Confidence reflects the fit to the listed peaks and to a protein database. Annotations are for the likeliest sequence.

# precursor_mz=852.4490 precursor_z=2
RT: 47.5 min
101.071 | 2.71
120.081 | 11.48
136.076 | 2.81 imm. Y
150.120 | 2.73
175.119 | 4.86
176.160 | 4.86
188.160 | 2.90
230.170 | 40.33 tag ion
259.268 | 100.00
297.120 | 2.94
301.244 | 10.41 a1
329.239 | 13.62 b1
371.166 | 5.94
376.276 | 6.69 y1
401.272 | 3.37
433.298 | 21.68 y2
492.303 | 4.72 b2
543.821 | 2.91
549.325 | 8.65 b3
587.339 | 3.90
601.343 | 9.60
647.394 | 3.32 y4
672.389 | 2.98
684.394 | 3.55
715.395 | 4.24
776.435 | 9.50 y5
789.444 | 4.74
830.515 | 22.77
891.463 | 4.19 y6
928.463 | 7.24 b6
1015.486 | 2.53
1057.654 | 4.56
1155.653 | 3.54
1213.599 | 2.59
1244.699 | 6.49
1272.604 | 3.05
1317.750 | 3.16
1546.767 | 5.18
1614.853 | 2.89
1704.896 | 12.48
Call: [TMT6plex]-VYGYTN[Deamidated]EVDGK[TMT6plex]
Confidence: secure
Next best: n/a
PTMs: a TMT 6/10/11-plex tag on the N-terminus, deamidation on N6 and a TMT 6/10/11-plex tag on K11
Precursor mass error: +0.9 ppm
Share of listed intensity explained: 35%
Bonds covered: 8 of 10
From protein: Riboflavin biosynthesis protein RibBA (ribBA, P17620)
Location: 221-231
Species: Bacillus subtilis

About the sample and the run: Taxonomy: Bacillus subtilis PY79. Sample details: strain: PY79; material: mature spores; extract: high pH reversed-phase peptide fraction; fraction: 2. Proteins were subjected to digestion with trypsin. MS instrument: Orbitrap Fusion.